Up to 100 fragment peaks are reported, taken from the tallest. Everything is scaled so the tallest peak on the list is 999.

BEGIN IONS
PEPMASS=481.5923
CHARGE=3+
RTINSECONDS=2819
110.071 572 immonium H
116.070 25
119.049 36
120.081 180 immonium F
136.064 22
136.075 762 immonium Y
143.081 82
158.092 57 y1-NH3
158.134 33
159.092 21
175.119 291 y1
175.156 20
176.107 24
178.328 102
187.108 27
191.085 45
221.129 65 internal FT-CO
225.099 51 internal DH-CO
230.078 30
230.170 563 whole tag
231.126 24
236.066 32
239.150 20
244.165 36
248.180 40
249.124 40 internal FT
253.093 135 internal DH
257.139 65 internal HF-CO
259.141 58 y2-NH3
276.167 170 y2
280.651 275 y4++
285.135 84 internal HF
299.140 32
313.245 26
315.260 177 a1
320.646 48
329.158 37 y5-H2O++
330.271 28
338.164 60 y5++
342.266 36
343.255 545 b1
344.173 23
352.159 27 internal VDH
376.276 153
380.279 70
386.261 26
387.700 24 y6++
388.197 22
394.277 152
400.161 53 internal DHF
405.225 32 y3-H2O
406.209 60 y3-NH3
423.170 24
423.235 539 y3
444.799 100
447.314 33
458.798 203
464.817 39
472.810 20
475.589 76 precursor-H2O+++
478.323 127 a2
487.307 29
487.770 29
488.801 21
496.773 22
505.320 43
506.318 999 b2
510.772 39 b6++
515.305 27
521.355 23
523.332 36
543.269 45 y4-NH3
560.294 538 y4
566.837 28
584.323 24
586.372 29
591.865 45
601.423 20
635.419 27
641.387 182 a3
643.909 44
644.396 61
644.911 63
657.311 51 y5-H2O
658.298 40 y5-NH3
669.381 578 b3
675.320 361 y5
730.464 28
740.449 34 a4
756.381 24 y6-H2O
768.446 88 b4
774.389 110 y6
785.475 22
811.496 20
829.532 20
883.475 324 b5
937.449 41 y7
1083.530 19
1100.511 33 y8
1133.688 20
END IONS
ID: (+229.16)-IYYVDHFTR (99%)
Chemical formula: C66[13C]4H100N15[15N]O17
Monoisotopic mass: 1441.7557 Da
Error: -0.4 ppm
Matched intensity: 79%
Cleavages seen: 8 of 8
Protein: E3 ubiquitin-protein ligase Itchy homolog (ITCH, Q96J02)
Position in protein: 374-382
Measured neutral mass: 1441.755 Da
Order not shown by the fragments: none

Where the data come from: Derived from Homo sapiens. Sample conditions: material: cultured cells. Protease for the digest: trypsin. MS2 spectra: HCD, acquired on Orbitrap Fusion Lumos.